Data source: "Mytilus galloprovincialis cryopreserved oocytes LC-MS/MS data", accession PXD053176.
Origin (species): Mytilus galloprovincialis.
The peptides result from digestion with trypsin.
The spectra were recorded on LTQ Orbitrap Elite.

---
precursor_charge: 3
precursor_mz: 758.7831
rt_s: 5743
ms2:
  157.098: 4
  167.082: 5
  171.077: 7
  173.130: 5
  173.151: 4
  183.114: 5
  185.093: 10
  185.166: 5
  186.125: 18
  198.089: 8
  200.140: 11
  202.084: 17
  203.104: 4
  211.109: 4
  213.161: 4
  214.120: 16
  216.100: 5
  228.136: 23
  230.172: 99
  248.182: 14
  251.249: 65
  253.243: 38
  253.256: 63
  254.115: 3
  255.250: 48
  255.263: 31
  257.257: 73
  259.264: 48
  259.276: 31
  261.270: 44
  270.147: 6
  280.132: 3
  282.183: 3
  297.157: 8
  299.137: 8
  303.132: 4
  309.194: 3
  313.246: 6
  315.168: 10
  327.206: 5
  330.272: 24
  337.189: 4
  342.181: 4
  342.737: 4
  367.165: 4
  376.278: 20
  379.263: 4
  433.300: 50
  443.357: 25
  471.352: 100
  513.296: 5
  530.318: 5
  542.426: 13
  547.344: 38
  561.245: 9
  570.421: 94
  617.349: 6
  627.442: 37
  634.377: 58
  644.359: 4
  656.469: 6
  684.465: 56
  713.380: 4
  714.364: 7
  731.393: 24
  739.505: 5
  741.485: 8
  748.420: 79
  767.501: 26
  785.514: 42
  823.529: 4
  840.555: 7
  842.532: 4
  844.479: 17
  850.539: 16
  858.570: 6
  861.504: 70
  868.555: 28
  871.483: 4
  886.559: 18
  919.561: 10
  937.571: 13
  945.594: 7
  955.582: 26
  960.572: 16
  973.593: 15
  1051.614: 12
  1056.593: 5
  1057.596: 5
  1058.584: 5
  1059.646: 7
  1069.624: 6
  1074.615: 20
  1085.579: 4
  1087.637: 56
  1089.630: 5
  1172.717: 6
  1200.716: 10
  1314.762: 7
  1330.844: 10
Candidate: K[TMT6plex]IVGGTTSNINVLNSNGK[TMT6plex]
Probability: 99%
PTMs: a TMT 6/10/11-plex tag on K1 and a TMT 6/10/11-plex tag on K18
Chemical formula: C92[13C]8H174N26[15N]2O31
Monoisotopic mass: 2273.3109 Da
Source protein: Hemicentin (MGAL_10B047027, A0A8B6FU41)
Measured neutral mass: 2273.327 Da
Residues whose order the peaks leave open: K1-I2
Peak annotations: 376.278 is y1, 433.300 is y2, 547.344 is y3, 634.377 is y4, 748.420 is y5, 861.504 is y6, 960.572 is y7, 1074.615 is y8, 471.352 is b2, 570.421 is b3, 627.442 is b4, 684.465 is b5, 342.737 is b5++, 785.514 is b6, 886.559 is b7, 973.593 is b8, 1087.637 is b9, 1200.716 is b10, 1314.762 is b11, 530.318 is y3-NH3, 617.349 is y4-NH3, 731.393 is y5-NH3, 844.479 is y6-NH3, 1057.596 is y8-NH3, 767.501 is b6-H2O, 868.555 is b7-H2O, 955.582 is b8-H2O, 1069.624 is b9-H2O, 330.272 is a1, 443.357 is a2, 542.426 is a3, 656.469 is a5, 858.570 is a7, 945.594 is a8, 1059.646 is a9, 157.098 is internal VG, 185.093 is internal TT-H2O, 185.166 is internal IV-CO, 186.125 is internal NV-CO, 198.089 is internal GGT-H2O, 200.140 is internal NI-CO, 202.084 is internal SN, 203.104 is internal TT, 213.161 is internal IV, 214.120 is internal NV, 216.100 is internal GGT, 228.136 is internal NI, 297.157 is internal SNI-H2O, 303.132 is internal TSN, 315.168 is internal SNI, 327.206 is internal INV, 342.181 is internal NIN, 230.172 is cleaved tag